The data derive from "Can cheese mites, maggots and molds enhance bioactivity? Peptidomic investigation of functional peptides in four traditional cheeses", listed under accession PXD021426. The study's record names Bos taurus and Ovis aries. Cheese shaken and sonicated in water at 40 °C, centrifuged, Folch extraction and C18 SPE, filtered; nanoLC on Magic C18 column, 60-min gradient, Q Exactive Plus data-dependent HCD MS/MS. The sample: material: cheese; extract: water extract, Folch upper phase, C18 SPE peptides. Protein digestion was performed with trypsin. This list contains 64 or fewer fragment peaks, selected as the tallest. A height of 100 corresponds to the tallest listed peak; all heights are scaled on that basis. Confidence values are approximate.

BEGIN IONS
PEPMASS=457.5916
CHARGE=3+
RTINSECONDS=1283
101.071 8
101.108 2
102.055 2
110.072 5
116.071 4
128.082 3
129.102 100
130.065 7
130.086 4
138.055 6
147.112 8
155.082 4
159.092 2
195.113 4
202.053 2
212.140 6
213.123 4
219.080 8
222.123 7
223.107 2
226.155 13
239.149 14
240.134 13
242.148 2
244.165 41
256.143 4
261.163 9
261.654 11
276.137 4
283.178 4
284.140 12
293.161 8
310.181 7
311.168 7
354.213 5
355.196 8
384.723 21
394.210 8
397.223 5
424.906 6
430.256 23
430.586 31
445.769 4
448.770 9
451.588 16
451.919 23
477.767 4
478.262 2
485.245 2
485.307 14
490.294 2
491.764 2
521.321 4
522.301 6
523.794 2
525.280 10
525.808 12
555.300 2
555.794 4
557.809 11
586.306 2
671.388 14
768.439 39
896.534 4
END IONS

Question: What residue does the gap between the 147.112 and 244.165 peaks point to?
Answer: A residue mass of 97.053, that of proline (P), matches the observed gap of 97.053.

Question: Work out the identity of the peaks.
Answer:
147.112	y1 +K
244.165	y2 +P
485.307	y4 +IQ
671.388	y5 +W
768.439	y6 +P
384.723	y6 2+
896.534	y7 +K
448.770	y7 2+
557.809	y9 2+ +AM[Oxidation]
129.102	y1-H2O
130.086	y1-NH3
226.155	y2-H2O
354.213	y3-H2O
355.196	y3-NH3
525.808	y9-CH4SO 2+
239.149	b2-H2O
240.134	b2-NH3
311.168	b3-NH3
586.306	b5-NH3
293.161	b5-H2O 2+
491.764	b8-NH3 2+
555.300	b9-H2O 2+
555.794	b9-NH3 2+
101.071	a1
451.588	prec-H2O 3+
451.919	prec-NH3 3+
219.080	internal AM[Oxidation]
242.148	internal IQ
256.143	internal PW-CO
276.137	internal M[Oxidation]K
284.140	internal PW
397.223	internal PWI
525.280	internal PWIQ
101.108	immonium K
159.092	immonium W

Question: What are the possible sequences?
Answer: QKAM[Oxidation]KPWIQPK
Conf.: very high

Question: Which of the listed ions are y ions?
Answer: y1, y2, y4, y5, y6, y7 and y9.

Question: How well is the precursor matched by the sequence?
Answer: Taking 457.5920 as the calculated m/z, the error equals -0.8 ppm.

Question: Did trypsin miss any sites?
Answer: Missed sites: 1, after K2.